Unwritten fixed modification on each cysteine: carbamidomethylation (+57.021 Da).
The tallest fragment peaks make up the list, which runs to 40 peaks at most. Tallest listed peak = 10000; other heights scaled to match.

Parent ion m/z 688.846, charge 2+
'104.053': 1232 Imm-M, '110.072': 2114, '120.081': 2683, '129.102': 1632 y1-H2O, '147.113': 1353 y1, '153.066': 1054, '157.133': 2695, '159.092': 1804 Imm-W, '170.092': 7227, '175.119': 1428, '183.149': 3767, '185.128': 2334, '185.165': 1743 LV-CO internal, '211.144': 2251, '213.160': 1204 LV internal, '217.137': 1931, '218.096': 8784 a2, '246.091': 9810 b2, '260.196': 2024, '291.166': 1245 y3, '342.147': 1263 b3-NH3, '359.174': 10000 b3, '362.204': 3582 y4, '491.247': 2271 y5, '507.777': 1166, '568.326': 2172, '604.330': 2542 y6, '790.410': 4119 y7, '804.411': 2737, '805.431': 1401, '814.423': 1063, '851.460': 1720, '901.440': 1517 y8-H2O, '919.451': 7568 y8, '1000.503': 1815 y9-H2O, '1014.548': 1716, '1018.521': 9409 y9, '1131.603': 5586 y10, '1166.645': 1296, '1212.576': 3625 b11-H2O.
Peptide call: NMLVEWLEAGSK, confident
Mods: none
Formula: C61H97N15O19S
Theoretical neutral mass: 1375.6806 Da
Bond coverage: 9 of 11
Measured neutral mass: 1375.677 Da

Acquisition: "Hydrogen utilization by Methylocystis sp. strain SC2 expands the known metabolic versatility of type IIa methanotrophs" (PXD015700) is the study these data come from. In terms of species, the sample is from Methylocystis hydrogenophila. Experimental condition: strain: SC2; material: cells. Proteins were subjected to digestion with trypsin. Spectrometer: Q Exactive.